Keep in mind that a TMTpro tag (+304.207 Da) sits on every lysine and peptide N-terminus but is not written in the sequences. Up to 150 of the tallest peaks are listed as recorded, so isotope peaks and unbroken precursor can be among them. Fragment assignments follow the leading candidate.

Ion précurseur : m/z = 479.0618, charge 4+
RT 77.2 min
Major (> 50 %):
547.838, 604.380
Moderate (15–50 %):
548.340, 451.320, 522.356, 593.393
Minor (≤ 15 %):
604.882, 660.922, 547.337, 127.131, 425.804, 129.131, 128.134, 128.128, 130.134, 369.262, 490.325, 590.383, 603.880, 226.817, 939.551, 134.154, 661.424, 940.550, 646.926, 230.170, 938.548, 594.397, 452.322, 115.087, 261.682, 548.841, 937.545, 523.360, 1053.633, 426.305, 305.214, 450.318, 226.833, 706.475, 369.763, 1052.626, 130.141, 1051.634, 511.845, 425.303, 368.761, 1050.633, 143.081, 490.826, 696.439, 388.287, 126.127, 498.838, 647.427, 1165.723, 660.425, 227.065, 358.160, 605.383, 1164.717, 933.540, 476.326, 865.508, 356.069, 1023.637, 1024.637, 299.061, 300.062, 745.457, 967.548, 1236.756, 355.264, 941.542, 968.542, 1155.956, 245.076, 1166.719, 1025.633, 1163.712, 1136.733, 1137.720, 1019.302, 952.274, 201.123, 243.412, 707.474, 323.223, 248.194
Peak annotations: y1 = 451.320, y2 = 522.356, y2(2+) = 261.682, y3 = 593.393, y4 = 706.475, b1(2+) = 369.262, b2(2+) = 425.804, b3(2+) = 490.325, b4(2+) = 547.838, b5(2+) = 604.380, b6(2+) = 660.922, b7(2+) = 696.439, int(AA-CO) = 115.087, int(AA) = 143.081, int(ED-H2O) = 227.065, int(ED) = 245.076, int(LED) = 358.160, whole tag = 305.214, tag reporter = 126.127, tag reporter = 127.131, tag reporter = 128.128, tag reporter = 128.134, tag reporter = 129.131, tag reporter = 130.134, tag reporter = 130.141, tag reporter = 134.154, b1(2+)+i = 369.763, b2(2+)+i = 426.305, y1+i = 452.322, b3(2+)+i = 490.826, y2+i = 523.360, b4(2+)+i = 548.340, b4(2+)+2i = 548.841, y3+i = 594.397, b5(2+)+i = 604.882, b5(2+)+2i = 605.383, b6(2+)+i = 661.424, y4+i = 707.474
Sequence: KLEDLLAAK [99%]
Elemental formula: C69[13C]21H156N14[15N]6O23 | Intensity explained: 83% | Backbone bonds with an ion: 8 of 8 | Precursor neutral mass: 1912.218 Da

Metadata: Proteins were cut into peptides with trypsin. Spectrometer: Orbitrap Fusion Lumos.